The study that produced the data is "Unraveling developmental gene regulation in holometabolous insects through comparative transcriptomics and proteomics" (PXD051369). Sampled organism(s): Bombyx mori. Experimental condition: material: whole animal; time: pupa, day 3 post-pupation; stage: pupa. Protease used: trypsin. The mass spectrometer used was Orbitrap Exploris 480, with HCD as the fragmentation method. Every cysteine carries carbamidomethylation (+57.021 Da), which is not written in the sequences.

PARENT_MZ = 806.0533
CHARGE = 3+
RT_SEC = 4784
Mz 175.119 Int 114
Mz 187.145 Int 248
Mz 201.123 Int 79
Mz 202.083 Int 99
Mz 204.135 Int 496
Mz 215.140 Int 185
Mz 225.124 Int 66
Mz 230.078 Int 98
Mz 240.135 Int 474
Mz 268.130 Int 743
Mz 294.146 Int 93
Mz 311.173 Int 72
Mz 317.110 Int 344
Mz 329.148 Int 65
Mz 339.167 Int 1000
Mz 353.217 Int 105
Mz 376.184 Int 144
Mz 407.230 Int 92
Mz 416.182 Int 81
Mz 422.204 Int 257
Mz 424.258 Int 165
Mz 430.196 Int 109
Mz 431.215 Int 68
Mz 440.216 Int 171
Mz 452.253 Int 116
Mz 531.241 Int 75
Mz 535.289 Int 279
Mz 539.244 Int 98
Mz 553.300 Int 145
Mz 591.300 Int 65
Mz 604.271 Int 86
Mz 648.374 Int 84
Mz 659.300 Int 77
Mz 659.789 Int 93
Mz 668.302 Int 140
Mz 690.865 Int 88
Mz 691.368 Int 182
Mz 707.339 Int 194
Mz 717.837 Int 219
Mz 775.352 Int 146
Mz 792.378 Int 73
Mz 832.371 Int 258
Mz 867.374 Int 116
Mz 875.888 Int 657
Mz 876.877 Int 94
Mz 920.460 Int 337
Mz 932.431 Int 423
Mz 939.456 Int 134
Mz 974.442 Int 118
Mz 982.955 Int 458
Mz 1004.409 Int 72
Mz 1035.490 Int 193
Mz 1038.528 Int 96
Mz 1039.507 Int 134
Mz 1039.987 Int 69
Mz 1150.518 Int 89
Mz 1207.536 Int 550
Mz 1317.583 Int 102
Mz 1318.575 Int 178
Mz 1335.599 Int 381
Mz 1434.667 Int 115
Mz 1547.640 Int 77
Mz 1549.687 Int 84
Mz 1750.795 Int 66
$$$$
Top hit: D(-h2o)GLALTLSNDVQGDDGRPAYGDGK, probability 85%
Molecular formula: C101H158N30O39
Intensity explained: 83%
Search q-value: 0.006
Order taken from the database: D1-L3, G16-R17, P18-A19, G21-D22, G23-K24
Fragment assignments: 187.145 = LT-CO internal | 201.123 = LS internal | 202.083 = SN internal | 204.135 = y2 | 215.140 = LT internal | 230.078 = ND internal | 240.135 = a3 | 268.130 = b3 | 311.173 = a4 | 317.110 = SND internal | 329.148 = NDV internal | 339.167 = b4 | 376.184 = y4 | 416.182 = SNDV internal | 424.258 = a5 | 430.196 = LSND internal | 452.253 = b5 | 535.289 = b6-H2O | 539.244 = y5 | 553.300 = b6 | 604.271 = y12^2+ | 648.374 = b7-H2O | 659.300 = y13-H2O^2+ | 659.789 = y13-NH3^2+ | 668.302 = y13^2+ | 707.339 = y7 | 717.837 = y14^2+ | 775.352 = y15^2+ | 832.371 = y16^2+ | 867.374 = y17-NH3^2+ | 875.888 = y17^2+ | 920.460 = y9 | 932.431 = y18^2+ | 939.456 = b19^2+ | 974.442 = y19-NH3^2+ | 982.955 = y19^2+ | 1035.490 = y10 | 1150.518 = y11 | 1207.536 = y12 | 1317.583 = y13-H2O | 1318.575 = y13-NH3 | 1335.599 = y13 | 1434.667 = y14 | 1549.687 = y15